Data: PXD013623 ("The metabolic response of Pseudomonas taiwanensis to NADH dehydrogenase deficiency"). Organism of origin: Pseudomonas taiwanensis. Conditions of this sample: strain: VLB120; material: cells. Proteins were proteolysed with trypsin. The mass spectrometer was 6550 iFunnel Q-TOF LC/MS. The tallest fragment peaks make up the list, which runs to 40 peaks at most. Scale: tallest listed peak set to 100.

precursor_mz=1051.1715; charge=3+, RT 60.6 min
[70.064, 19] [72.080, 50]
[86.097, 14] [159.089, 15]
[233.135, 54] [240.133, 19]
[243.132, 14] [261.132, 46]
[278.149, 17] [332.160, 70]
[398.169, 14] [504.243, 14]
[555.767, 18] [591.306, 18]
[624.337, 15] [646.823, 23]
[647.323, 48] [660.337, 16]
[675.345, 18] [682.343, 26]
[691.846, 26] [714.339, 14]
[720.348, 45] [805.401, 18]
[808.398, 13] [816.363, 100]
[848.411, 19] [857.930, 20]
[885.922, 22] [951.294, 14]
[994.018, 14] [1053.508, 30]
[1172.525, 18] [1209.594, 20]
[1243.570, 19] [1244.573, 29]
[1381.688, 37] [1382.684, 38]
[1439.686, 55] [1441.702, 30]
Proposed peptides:
1. FGGLDHAVNAAGVTAPYAPVADLQPQDWDR (fairly high)
Chemical formula: C141H207N39O44
Calculated monoisotopic mass: 3150.5159 Da
Precursor error: -7.4 ppm
Bond coverage: 8 of 29
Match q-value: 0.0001
Protein match: SDR family oxidoreductase (HU747_04175, A0ABR6V385)
Observed mass: 3150.493 Da
Order not fixed by the main ion series: F1-A11, T14-A15, P16-A18, P19-V20, D22-Q24, P25-R30
What each peak is: 70.064 -> imm P, 72.080 -> imm V, 86.097 -> imm L/I, 159.089 -> imm W, 332.160 -> int. APY, 555.767 -> b12 2+, 624.337 -> int. PVADLQ, 646.823 -> b14-H2O 2+, 682.343 -> b15-H2O 2+, 720.348 -> y12 2+, 816.363 -> y6, 848.411 -> b18-NH3 2+, 885.922 -> y15 2+, 1053.508 -> b11, 1172.525 -> y9, 1209.594 -> b13, 1243.570 -> y10, 1381.688 -> b15, 1382.684 -> b15 M+1, 1439.686 -> y12